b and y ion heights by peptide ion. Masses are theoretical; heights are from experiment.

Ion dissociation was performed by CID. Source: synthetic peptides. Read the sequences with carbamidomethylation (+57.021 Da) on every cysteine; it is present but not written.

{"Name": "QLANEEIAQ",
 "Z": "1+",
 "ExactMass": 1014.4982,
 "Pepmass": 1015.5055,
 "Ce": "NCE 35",
 "peaks": [[331.20,294,"y3"],[427.23,441,"b4"],[460.24,588,"y4"],[556.27,735,"b5"],[589.28,294,"y5"],[685.32,1912,"b6"],[703.33,1030,"y6"],[774.36,1617,"y7"],[798.40,10000,"b7"],[869.44,6323,"b8"]]}

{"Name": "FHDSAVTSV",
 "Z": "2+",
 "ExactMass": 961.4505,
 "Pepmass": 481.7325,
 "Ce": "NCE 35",
 "peaks": [[205.12,3899,"y2"],[244.10,500,"b4^2"],[285.13,200,"b2"],[306.17,4500,"y3"],[379.68,400,"b7^2"],[400.16,600,"b3"],[405.23,2500,"y4"],[423.19,4800,"b8^2"],[558.23,1600,"b5"],[657.30,10000,"b6"],[758.35,6602,"b7"],[845.38,3000,"b8"]]}

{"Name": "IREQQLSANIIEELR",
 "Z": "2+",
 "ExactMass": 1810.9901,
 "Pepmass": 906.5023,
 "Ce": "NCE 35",
 "peaks": [[270.19,300,"b2"],[288.20,3701,"y2"],[399.24,1100,"b3"],[417.25,2300,"y3"],[428.24,100,"b7^2"],[520.78,600,"b9^2"],[527.29,700,"b4"],[546.29,1200,"y4"],[577.32,900,"b10^2"],[633.86,200,"b11^2"],[643.36,100,"y11^2"],[655.35,1100,"b5"],[659.37,2100,"y5"],[698.38,500,"b12^2"],[707.39,200,"y12^2"],[762.90,100,"b13^2"],[768.44,1700,"b6"],[772.46,1500,"y6"],[819.45,100,"b14^2"],[849.96,900,"y14^2"],[855.47,1000,"b7"],[886.50,1899,"y7"],[926.51,800,"b8"],[957.54,2800,"y8"],[1040.55,2400,"b9"],[1044.57,7300,"y9"],[1153.63,3101,"b10"],[1157.65,3899,"y10"],[1266.72,2700,"b11"],[1285.71,2000,"y11"],[1395.76,6001,"b12"],[1413.77,1700,"y12"],[1524.80,10000,"b13"],[1542.81,2700,"y13"],[1637.89,2800,"b14"]]}

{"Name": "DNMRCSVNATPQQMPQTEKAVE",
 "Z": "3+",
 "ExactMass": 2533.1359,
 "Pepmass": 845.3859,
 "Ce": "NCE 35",
 "peaks": [[259.11,100,"b4^2"],[318.17,100,"y3"],[339.13,200,"b5^2"],[382.64,200,"b6^2"],[402.71,200,"y7^2"],[432.18,100,"b7^2"],[446.26,1000,"y4"],[451.23,900,"y8^2"],[489.20,200,"b8^2"],[516.76,700,"y9^2"],[517.22,700,"b4"],[524.72,900,"b9^2"],[575.30,2800,"y5"],[580.78,300,"y10^2"],[623.77,300,"b11^2"],[644.81,700,"y11^2"],[676.35,700,"y6"],[677.25,600,"b5"],[693.34,9600,"y12^2"],[743.86,2200,"y13^2"],[751.83,2900,"b13^2"],[764.28,1500,"b6"],[779.38,1700,"y14^2"],[804.41,1200,"y7"],[817.35,10000,"b14^2"],[836.40,7002,"y15^2"],[863.35,1500,"b7"],[865.87,500,"b15^2"],[885.94,400,"y16^2"],[901.46,5000,"y8"],[929.90,900,"b16^2"],[977.39,900,"b8"],[980.43,1300,"b17^2"],[1009.47,400,"y18^2"],[1032.50,1700,"y9"],[1044.95,2500,"b18^2"],[1048.43,1700,"b9"],[1087.52,800,"y19^2"],[1109.00,900,"b19^2"],[1144.51,5698,"b20^2"],[1149.48,4700,"b10"],[1160.56,700,"y10"],[1194.05,3999,"b21^2"],[1210.06,200,"y21^2"],[1246.53,200,"b11"],[1288.62,400,"y11"],[1374.59,200,"b12"],[1385.67,1899,"y12"],[1486.72,200,"y13"],[1502.65,100,"b13"],[1633.69,300,"b14"]]}

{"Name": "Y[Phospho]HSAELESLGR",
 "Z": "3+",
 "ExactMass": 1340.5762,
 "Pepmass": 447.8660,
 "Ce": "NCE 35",
 "peaks": [[173.12,700,"y3^2"],[175.12,800,"y1"],[216.63,900,"y4^2"],[232.14,5200,"y2"],[234.57,300,"b3^2"],[270.09,200,"b4^2"],[281.15,900,"y5^2"],[334.61,1200,"b5^2"],[337.70,2100,"y6^2"],[345.22,2200,"y3"],[381.10,500,"b2"],[391.15,5098,"b6^2"],[402.22,1000,"y7^2"],[432.26,10000,"y4"],[437.74,1200,"y8^2"],[455.67,2800,"b7^2"],[468.13,100,"b3"],[481.25,300,"y9^2"],[499.19,4800,"b8^2"],[539.16,800,"b4"],[549.78,700,"y10^2"],[555.73,6201,"b9^2"],[561.30,2800,"y5"],[584.24,300,"b10^2"],[668.21,4199,"b5"],[674.38,500,"y6"],[781.29,2100,"b6"],[803.43,100,"y7"],[910.33,600,"b7"],[997.37,200,"b8"]]}

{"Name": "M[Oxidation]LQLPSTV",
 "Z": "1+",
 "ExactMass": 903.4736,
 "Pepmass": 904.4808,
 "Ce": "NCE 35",
 "peaks": [[389.19,1300,"b3"],[403.22,2500,"y4"],[502.27,10000,"b4"],[516.30,600,"y5"],[599.32,300,"b5"],[686.35,700,"b6"],[787.40,4199,"b7"]]}

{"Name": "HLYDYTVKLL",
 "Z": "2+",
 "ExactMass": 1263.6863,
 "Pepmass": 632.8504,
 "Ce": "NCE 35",
 "peaks": [[245.19,920,"y2"],[251.15,4023,"b2"],[287.20,230,"y5^2"],[368.73,230,"y6^2"],[373.28,3562,"y3"],[397.18,690,"b6^2"],[414.21,804,"b3"],[426.25,345,"y7^2"],[472.35,690,"y4"],[507.78,230,"y8^2"],[510.76,460,"b8^2"],[529.24,1840,"b4"],[564.32,230,"y9^2"],[567.30,10000,"b9^2"],[573.40,804,"y5"],[692.30,460,"b5"],[736.46,1494,"y6"],[793.35,1149,"b6"],[851.49,1149,"y7"],[892.42,6436,"b7"],[1014.55,4138,"y8"],[1020.51,4368,"b8"],[1127.63,1265,"y9"]]}

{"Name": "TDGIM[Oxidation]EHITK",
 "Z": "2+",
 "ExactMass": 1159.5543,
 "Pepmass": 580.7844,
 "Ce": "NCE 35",
 "peaks": [[217.08,500,"b2"],[248.16,900,"y2"],[274.10,800,"b3"],[361.24,600,"y3"],[387.19,400,"b4"],[387.69,600,"y6^2"],[444.24,300,"y7^2"],[472.75,10000,"y8^2"],[498.30,1200,"y4"],[530.26,800,"y9^2"],[534.22,100,"b5"],[627.35,1300,"y5"],[663.27,100,"b6"],[774.38,3401,"y6"],[800.32,500,"b7"],[887.47,200,"y7"],[913.41,1300,"b8"],[944.49,1100,"y8"],[1014.46,800,"b9"]]}

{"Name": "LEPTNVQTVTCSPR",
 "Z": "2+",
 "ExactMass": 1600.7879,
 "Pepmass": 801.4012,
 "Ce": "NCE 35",
 "peaks": [[359.20,200,"y3"],[519.23,300,"y4"],[620.28,1100,"y5"],[654.35,400,"b6"],[680.34,10000,"y12^2"],[719.35,300,"y6"],[782.40,100,"b7"],[820.40,700,"y7"],[948.46,1400,"y8"],[982.52,300,"b9"],[1047.53,300,"y9"],[1161.57,300,"y10"],[1243.60,100,"b11"],[1359.67,300,"y12"]]}